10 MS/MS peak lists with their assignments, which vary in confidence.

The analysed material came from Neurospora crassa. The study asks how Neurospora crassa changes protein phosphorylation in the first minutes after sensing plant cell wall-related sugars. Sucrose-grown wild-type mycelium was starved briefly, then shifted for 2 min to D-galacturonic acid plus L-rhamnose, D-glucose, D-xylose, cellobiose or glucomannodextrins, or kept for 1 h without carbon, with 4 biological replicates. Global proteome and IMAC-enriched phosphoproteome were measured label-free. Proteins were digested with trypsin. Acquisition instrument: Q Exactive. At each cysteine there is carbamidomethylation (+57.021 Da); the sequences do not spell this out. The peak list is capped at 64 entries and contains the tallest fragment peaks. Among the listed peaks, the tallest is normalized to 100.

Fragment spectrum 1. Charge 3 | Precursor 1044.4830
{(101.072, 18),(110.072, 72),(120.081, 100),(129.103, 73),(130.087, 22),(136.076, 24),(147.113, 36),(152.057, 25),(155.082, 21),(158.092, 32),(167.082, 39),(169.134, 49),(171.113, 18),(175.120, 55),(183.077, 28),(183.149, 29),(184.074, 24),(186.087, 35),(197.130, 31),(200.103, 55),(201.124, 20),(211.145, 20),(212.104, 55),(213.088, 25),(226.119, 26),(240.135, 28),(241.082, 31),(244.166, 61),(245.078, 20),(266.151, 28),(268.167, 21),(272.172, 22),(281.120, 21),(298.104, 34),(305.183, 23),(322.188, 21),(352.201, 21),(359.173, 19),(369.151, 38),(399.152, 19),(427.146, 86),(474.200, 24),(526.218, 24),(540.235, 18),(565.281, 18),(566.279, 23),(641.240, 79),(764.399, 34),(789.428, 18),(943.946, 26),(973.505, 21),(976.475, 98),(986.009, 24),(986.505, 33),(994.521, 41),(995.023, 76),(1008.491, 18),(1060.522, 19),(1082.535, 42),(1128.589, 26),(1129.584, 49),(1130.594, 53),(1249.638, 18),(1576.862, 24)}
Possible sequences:
1. AQEDLAELPPRPTS(ph)PINMDPDIAEEFR, 0.80
2. AQEDLAELPPRPT(ph)SPINMDPDIAEEFR, 0.10
Protein match: 5-Methylcytosine G/T mismatch-specific DNA glycosylase (NCU01984, Q7SE76); Species: Neurospora crassa
Assigned peaks (top candidate): 120.081 -> immonium F | 976.475 -> y8 | 427.146 -> b4-NH3 | 200.103 -> b2 | 175.120 -> y1 | 1082.535 -> y19-H3PO4 2+ | 764.399 -> y6 | 158.092 -> y1-NH3 | 183.077 -> b2-NH3 | 226.119 -> y3 2+ | 474.200 -> int(INMD) | 322.188 -> y2 | 359.173 -> int(INM) | 101.072 -> immonium Q | 540.235 -> b5-NH3

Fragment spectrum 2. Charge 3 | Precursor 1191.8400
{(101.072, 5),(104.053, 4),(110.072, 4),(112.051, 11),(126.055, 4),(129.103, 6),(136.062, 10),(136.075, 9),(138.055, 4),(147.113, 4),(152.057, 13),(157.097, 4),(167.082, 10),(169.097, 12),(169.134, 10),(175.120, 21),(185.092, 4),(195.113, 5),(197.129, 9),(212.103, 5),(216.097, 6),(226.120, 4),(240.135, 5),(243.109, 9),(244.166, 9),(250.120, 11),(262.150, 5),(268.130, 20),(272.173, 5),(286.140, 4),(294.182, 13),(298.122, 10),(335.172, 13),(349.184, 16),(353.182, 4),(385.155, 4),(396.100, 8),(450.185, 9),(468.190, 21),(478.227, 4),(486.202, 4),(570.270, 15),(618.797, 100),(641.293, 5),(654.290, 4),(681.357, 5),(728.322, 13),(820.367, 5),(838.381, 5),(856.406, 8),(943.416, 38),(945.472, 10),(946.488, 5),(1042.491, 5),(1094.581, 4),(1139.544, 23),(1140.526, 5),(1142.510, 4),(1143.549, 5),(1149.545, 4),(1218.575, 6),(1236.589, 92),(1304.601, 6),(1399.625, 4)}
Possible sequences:
1. SMPST(ph)PATT(ph)PPGSTIQSMQNYPPVSQSYESSR, 0.10
2. SMPSTPATT(ph)PPGSTIQS(ph)MQNYPPVSQSYESSR, 0.10
3. S(ph)MPSTPATT(ph)PPGSTIQSMQNYPPVSQSYESSR, 0.10
4. SMPST(ph)PATTPPGSTIQS(ph)MQNYPPVSQSYESSR, 0.05
Assigned peaks (top candidate): 618.797 -> y11 2+ | 1236.589 -> y11 | 943.416 -> y8 | 1139.544 -> y10 | 175.120 -> y1 | 349.184 -> y3 | 570.270 -> y10 2+ | 294.182 -> int(PPV) | 728.322 -> y6 | 169.097 -> int(PA) | 298.122 -> b3-H2O | 167.082 -> int(PS-H2O) | 169.134 -> int(PV-CO) | 243.109 -> int(QN) | 197.129 -> int(PV) | 136.075 -> immonium Y | 1218.575 -> y11-H2O | 216.097 -> int(QS) | 838.381 -> y7-H2O | 101.072 -> immonium Q | 262.150 -> y2 | 195.113 -> int(PP) | 1042.491 -> y9 | 641.293 -> y5 | 486.202 -> b5-H3PO4 | 104.053 -> immonium M | 157.097 -> int(PS-CO) | 385.155 -> b4-H2O | 654.290 -> b7-H3PO4 | 185.092 -> int(PS) | 478.227 -> y4

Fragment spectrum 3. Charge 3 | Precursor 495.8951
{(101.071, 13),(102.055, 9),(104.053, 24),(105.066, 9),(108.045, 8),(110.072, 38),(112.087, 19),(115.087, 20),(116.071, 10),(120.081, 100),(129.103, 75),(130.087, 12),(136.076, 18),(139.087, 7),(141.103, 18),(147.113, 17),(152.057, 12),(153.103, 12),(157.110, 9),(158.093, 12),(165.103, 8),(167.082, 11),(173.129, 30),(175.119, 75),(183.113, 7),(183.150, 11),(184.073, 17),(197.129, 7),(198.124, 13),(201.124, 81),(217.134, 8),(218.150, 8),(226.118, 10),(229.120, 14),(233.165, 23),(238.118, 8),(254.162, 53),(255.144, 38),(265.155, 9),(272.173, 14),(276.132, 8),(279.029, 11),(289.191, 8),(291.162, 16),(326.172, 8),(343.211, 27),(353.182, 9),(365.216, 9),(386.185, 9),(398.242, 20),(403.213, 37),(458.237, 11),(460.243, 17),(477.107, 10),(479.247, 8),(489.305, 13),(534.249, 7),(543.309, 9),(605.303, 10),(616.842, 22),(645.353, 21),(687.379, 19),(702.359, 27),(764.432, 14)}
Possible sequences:
1. KSS(ph)LPIDMMPMR, 0.55
2. KS(ph)SLPIDMMPMR, 0.30
Protein match: Uncharacterized protein (NCU06691, Q1K745); Species: Neurospora crassa
Assigned peaks (top candidate): 175.119 -> y1 | 403.213 -> y3 | 104.053 -> immonium M | 398.242 -> b4-H3PO4 | 112.087 -> immonium R-NH3 | 198.124 -> b2-H2O | 158.093 -> y1-NH3 | 386.185 -> y3-NH3 | 157.110 -> y1-H2O | 534.249 -> y4

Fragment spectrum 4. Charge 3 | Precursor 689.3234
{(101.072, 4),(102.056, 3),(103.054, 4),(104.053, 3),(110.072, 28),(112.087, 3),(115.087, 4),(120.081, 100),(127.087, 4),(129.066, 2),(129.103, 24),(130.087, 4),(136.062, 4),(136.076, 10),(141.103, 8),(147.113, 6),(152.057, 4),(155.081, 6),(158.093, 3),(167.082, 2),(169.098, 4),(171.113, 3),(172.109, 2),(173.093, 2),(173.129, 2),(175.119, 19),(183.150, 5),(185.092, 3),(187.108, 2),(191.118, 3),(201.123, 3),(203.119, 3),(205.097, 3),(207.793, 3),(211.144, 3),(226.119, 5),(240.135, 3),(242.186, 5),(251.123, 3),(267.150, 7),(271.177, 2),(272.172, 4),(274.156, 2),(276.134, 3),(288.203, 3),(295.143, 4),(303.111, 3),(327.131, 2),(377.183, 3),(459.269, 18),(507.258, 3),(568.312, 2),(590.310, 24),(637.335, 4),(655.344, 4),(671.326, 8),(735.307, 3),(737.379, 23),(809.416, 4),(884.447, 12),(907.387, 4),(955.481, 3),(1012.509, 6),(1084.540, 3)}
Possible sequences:
1. KLSEQS(ph)PGFGAFFMGNIR, 0.65
2. KLS(ph)EQSPGFGAFFMGNIR, 0.30
Protein match: SANT domain-containing protein (NCU10346, V5IN25); Species: Neurospora crassa
Assigned peaks (top candidate): 120.081 -> immonium F | 590.310 -> y5 | 737.379 -> y6 | 175.119 -> y1 | 459.269 -> y4 | 884.447 -> y7 | 267.150 -> int(FF-CO) | 155.081 -> int(PG) | 1012.509 -> y9 | 242.186 -> b2 | 101.072 -> immonium Q | 295.143 -> int(FF) | 907.387 -> b8 | 127.087 -> int(PG-CO) | 809.416 -> b8-H3PO4 | 655.344 -> b6-H3PO4 | 201.123 -> int(LS) | 158.093 -> y1-NH3 | 303.111 -> int(MGN) | 112.087 -> immonium R-NH3 | 507.258 -> b10-H3PO4 2+ | 102.056 -> immonium E | 735.307 -> b6-H2O | 104.053 -> immonium M | 955.481 -> y8 | 276.134 -> int(FGA) | 205.097 -> int(GF) | 288.203 -> y2 | 1084.540 -> b11-H3PO4 | 129.066 -> int(GA) | 173.129 -> int(LS-CO) | 271.177 -> y2-NH3 | 568.312 -> b5-H2O

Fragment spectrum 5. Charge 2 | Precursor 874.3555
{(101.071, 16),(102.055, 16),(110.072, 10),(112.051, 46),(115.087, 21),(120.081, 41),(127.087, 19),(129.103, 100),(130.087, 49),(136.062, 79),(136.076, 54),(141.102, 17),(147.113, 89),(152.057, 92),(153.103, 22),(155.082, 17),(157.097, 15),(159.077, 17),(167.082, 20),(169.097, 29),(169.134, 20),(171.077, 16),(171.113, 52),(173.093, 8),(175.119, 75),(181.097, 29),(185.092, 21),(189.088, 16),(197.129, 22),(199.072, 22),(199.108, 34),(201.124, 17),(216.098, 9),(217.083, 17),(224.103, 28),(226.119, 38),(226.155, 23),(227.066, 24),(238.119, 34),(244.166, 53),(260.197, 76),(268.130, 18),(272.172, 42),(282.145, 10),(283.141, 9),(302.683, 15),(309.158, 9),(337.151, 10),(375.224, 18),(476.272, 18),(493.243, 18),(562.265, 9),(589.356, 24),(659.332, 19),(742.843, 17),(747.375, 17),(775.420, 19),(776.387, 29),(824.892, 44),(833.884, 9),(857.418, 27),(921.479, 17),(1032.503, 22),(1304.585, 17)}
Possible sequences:
1. TPM(ox)DS(ph)DTEADLTDIK, 0.60
2. TPM(ox)DSDT(ph)EADLTDIK, 0.35
Protein match: Universal stress protein family domain-containing protein (NCU04807, V5IKM4); Species: Neurospora crassa
Assigned peaks (top candidate): 129.103 -> y1-H2O | 147.113 -> y1 | 260.197 -> y2 | 171.113 -> a2 | 130.087 -> y1-NH3 | 199.108 -> b2 | 181.097 -> b2-H2O | 589.356 -> y5 | 775.420 -> y7 | 375.224 -> y3 | 476.272 -> y4 | 1304.585 -> y12-H3PO4 | 102.055 -> immonium E | 282.145 -> b3-CH4SO

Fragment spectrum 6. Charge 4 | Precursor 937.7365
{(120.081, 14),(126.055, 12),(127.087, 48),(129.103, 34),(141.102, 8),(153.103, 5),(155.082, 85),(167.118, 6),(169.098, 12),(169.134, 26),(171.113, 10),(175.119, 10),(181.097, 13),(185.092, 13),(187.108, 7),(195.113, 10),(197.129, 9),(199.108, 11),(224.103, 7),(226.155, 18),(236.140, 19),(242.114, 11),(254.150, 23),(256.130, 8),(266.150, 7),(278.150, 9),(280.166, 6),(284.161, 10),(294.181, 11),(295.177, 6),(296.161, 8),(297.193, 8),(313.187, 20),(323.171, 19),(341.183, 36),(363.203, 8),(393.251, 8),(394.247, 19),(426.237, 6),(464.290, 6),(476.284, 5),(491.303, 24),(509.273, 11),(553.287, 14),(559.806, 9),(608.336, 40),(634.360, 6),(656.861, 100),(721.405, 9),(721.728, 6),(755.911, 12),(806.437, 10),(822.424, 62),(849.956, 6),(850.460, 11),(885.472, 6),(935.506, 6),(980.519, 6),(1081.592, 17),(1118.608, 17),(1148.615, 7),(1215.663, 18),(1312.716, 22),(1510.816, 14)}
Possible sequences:
1. GPVSPAPS(ph)IQQQSKTPPVVASTPTPPPAKPTAPSHGR, 0.45
2. GPVSPAPSIQQQSKT(ph)PPVVASTPTPPPAKPTAPSHGR, 0.30
3. GPVSPAPSIQQQS(ph)KTPPVVASTPTPPPAKPTAPSHGR, 0.15
Protein match: MIF4G domain-containing protein (NCU07868, U9WGE0); Species: Neurospora crassa
Assigned peaks (top candidate): 656.861 -> y13 2+ | 155.082 -> b2 | 822.424 -> y8 | 127.087 -> a2 | 608.336 -> y12 2+ | 341.183 -> b4 | 169.134 -> int(PV-CO) | 491.303 -> int(PPPAK) | 254.150 -> b3 | 1312.716 -> y13 | 313.187 -> a4 | 236.140 -> b3-H2O | 394.247 -> int(PPAK) | 323.171 -> b4-H2O | 1215.663 -> y12 | 226.155 -> a3 | 1081.592 -> y22 2+ | 1118.608 -> y11 | 1510.816 -> y15 | 553.287 -> y5 | 181.097 -> int(TP-H2O) | 185.092 -> int(SP) | 169.098 -> int(PA) | 755.911 -> y15 2+ | 509.273 -> b6 | 199.108 -> int(TP) | 850.460 -> y17 2+ M+1 | 294.181 -> int(PPV) | 284.161 -> int(PVS) | 171.113 -> int(VA) | 175.119 -> y1 | 195.113 -> int(PP) | 806.437 -> y16 2+ | 559.806 -> y11 2+ | 278.150 -> int(TPP-H2O) | 197.129 -> int(PV) | 256.130 -> int(SPA) | 297.193 -> int(PAK) | 363.203 -> int(PPPA) | 393.251 -> int(PPVV) | 296.161 -> int(TPP) | 141.102 -> int(PA-CO) | 266.150 -> int(PAP) | 187.108 -> int(VS) | 885.472 -> y18 2+ | 849.956 -> y17 2+ | 167.118 -> int(PP-CO) | 464.290 -> int(PPVVA)

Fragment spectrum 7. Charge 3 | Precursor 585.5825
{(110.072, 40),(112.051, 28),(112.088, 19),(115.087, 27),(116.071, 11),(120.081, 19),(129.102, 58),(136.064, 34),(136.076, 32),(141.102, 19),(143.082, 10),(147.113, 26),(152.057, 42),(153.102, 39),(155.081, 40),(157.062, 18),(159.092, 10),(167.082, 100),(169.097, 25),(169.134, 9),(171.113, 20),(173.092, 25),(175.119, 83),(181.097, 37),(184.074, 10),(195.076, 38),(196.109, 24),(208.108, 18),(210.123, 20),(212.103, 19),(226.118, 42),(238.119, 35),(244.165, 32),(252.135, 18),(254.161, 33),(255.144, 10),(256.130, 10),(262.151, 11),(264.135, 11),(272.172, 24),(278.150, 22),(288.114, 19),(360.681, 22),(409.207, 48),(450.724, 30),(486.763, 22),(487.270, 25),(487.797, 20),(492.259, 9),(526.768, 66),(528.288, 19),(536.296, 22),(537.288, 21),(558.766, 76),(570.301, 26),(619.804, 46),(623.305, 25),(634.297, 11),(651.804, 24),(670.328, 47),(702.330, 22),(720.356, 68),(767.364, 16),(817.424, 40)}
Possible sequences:
1. SS(ph)PTWGGRPDQPM(ox)SR, 0.70
2. S(ph)SPTWGGRPDQPM(ox)SR, 0.20
Protein match: Trehalose phosphate synthase (NCU00793, Q7SFT8); Species: Neurospora crassa
Assigned peaks (top candidate): 175.119 -> y1 | 558.766 -> y10 2+ | 526.768 -> y10-CH4SO 2+ | 670.328 -> y12-CH4SO 2+ | 619.804 -> y11-CH4SO 2+ | 570.301 -> y5-CH4SO | 651.804 -> y11 2+ | 702.330 -> y12 2+ | 112.088 -> immonium R-NH3 | 157.062 -> b2-H3PO4 | 262.151 -> y2 | 634.297 -> y5 | 159.092 -> immonium W

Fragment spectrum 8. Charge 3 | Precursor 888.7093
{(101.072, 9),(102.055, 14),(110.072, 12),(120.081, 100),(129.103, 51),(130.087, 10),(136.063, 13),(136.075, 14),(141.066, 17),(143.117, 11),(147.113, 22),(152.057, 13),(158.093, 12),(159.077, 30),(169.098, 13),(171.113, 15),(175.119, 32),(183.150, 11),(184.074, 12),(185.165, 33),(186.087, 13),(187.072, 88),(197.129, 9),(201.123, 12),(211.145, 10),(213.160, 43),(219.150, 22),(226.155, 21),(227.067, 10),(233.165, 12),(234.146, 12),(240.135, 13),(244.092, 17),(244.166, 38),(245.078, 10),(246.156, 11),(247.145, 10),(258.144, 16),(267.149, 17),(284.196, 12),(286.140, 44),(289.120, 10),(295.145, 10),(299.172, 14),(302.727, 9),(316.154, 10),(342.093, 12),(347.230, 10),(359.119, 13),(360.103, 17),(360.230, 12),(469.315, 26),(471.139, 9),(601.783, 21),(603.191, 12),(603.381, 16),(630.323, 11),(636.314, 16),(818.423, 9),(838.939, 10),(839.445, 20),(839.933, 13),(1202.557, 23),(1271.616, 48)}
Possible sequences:
1. GEVFFDQDDEIPS(ph)EEEDAGKLSK, 0.90
Calculated monoisotopic mass: 2663.1164 Da; Mass error: -3.9 ppm; Protein match: Splicing factor 3b (NCU05452, F5H933); Species: Neurospora crassa
Assigned peaks: 120.081 -> immonium F | 187.072 -> b2 | 129.103 -> y1-H2O | 1271.616 -> y12-H3PO4 | 286.140 -> b3 | 159.077 -> a2 | 147.113 -> y1 | 244.092 -> int(DAG) | 360.103 -> int(DDE) | 636.314 -> y12-H3PO4 2+ | 603.381 -> y6 | 258.144 -> a3 | 102.055 -> immonium E | 359.119 -> int(DQD) | 342.093 -> int(DDE-H2O) | 234.146 -> y2 | 130.087 -> y1-NH3 | 347.230 -> y3 | 101.072 -> immonium Q

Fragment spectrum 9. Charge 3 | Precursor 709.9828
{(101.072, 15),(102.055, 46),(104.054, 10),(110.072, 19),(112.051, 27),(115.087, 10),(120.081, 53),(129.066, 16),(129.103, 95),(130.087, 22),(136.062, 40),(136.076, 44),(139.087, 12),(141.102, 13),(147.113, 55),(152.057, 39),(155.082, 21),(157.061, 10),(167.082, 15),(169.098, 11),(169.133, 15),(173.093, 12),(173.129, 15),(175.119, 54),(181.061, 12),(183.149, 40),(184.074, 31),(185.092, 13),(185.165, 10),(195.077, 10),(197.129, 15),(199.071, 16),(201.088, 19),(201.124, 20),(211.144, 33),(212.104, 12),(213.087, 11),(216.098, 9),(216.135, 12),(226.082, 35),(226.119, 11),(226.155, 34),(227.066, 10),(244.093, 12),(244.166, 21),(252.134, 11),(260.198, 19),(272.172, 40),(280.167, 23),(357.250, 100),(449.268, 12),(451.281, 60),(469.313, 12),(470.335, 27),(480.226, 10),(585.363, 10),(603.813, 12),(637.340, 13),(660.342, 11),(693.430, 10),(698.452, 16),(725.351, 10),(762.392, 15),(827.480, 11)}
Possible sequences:
1. ENSS(ph)GSKSEDEAELDIPLK, 0.30
2. ENS(ph)SGSKSEDEAELDIPLK, 0.25
3. ENSSGS(ph)KSEDEAELDIPLK, 0.15
4. ENSSGSKS(ph)EDEAELDIPLK, 0.15
Protein match: Uncharacterized protein (NCU01944, Q7SDZ2); Species: Neurospora crassa
Assigned peaks (top candidate): 357.250 -> y3 | 129.103 -> y1-H2O | 147.113 -> y1 | 102.055 -> a1 | 226.082 -> b2-H2O | 470.335 -> y4 | 130.087 -> y1-NH3 | 260.198 -> y2 | 698.452 -> y6 | 244.093 -> b2 | 827.480 -> y7 | 227.066 -> b2-NH3 | 585.363 -> y5 | 216.098 -> a2

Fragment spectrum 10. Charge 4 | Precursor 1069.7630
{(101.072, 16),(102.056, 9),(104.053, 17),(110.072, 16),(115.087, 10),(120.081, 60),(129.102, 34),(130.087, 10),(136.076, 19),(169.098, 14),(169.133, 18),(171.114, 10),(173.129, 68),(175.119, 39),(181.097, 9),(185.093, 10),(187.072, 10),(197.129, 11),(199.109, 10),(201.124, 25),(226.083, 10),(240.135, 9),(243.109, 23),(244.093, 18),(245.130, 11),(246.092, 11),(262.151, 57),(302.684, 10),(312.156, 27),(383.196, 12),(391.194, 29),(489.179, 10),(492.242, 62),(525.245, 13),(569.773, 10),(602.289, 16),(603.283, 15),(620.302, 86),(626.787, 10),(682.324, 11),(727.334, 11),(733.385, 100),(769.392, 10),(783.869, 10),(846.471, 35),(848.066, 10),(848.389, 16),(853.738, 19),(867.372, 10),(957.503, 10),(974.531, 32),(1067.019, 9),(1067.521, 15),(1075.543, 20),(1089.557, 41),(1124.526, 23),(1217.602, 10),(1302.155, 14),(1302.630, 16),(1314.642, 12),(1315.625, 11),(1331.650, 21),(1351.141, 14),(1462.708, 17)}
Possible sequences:
1. KRSS(ph)AAADSIANSNINTTHLDPVDAAIMNQDQIIQTESR, 0.50
2. KRS(ph)SAAADSIANSNINTTHLDPVDAAIMNQDQIIQTESR, 0.45
Protein match: choline-phosphate cytidylyltransferase (NCU03880, Q7RXH0); Species: Neurospora crassa
Assigned peaks (top candidate): 733.385 -> y6 | 620.302 -> y5 | 173.129 -> int(SI-CO) | 492.242 -> y4 | 262.151 -> y2 | 1089.557 -> y9 | 175.119 -> y1 | 846.471 -> y7 | 974.531 -> y8 | 391.194 -> y3 | 312.156 -> int(DPV) | 201.124 -> int(SI) | 1124.526 -> b21 2+ | 243.109 -> int(NQ) | 1331.650 -> y11 | 1075.543 -> b21-H3PO4 2+ | 853.738 -> b24 3+ | 244.093 -> int(QD) | 169.133 -> int(PV-CO) | 104.053 -> immonium M | 1462.708 -> y12 | 602.289 -> y5-H2O | 101.072 -> immonium Q | 110.072 -> immonium H | 1067.521 -> b20 2+ M+1 | 603.283 -> y5-NH3 | 1302.155 -> b26-H3PO4 2+ | 1351.141 -> b26 2+ | 525.245 -> b10-H2O 2+ | 1314.642 -> y11-NH3 | 383.196 -> int(PVDA) | 197.129 -> int(PV) | 1315.625 -> b25 2+ | 246.092 -> int(MN) | 727.334 -> b14 2+ | 867.372 -> b8 | 957.503 -> y8-NH3 | 769.392 -> b8-H3PO4 | 1217.602 -> y10 | 569.773 -> b11 2+ | 187.072 -> int(AD) | 783.869 -> b15 2+ | 626.787 -> b12 2+ | 489.179 -> int(MNQD) | 1067.019 -> b20 2+ | 102.056 -> immonium E